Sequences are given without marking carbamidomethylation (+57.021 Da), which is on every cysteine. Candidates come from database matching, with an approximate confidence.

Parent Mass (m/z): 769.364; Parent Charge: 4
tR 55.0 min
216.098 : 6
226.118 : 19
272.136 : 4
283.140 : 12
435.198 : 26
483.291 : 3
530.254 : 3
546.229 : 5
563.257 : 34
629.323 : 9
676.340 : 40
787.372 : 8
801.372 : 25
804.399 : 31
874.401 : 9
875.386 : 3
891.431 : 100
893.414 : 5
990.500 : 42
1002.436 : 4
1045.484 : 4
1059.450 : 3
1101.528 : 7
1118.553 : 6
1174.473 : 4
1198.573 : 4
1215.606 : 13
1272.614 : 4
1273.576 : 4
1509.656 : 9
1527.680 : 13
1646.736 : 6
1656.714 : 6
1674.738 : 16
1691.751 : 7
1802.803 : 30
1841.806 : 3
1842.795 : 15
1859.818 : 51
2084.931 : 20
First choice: ASENKVGDPFHDETFQGPQVSQLQYD(-18.01)R - very likely
Chemical formula: C134H196N38O46
Share of listed intensity explained: 94%
Cleavages seen: 16 of 26
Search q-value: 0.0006
Protein: Aldehyde dehydrogenase (SMACR_08869, A0A8S8ZEQ2)
Position in protein: 324-350
Observed mass: 3073.427 Da
Residues the ladder does not order: A1-K5, G7-D8, P9-F10, H11-T14, D26-R27
Peak identities:
* 891.43 = y7
* 1859.82 = b17
* 990.50 = y8
* 676.34 = y5
* 563.26 = y4
* 804.40 = y6
* 1802.80 = b16
* 435.20 = y3
* 801.37 = b8
* 2084.93 = b19
* 226.12 = internal PQ
* 1674.74 = b15
* 1842.80 = b17-NH3
* 1527.68 = b14
* 1215.61 = y10
* 283.14 = internal QGP
* 874.40 = y7-NH3
* 1509.66 = b14-H2O
* 629.32 = b6
* 787.37 = y6-NH3
* 1101.53 = y9-NH3
* 1118.55 = y9
* 1656.71 = b15-H2O
* 1646.74 = a15
* 216.10 = internal SQ
* 546.23 = y4-NH3
* 272.14 = y2
* 1198.57 = y10-NH3
* 1045.48 = b10
* 1841.81 = b17-H2O
* 530.25 = b5

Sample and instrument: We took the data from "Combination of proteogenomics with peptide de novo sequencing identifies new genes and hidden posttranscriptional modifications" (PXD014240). The sample under study is from Sordaria macrospora. Conditions of this sample: strain: R19027 (wild type); genotype: wild type; genome: PRJNA391581; material: mycelium; time: 7 days; medium: BMM liquid medium; method: trypsin digestion, pH 8. Protease for the digest: trypsin.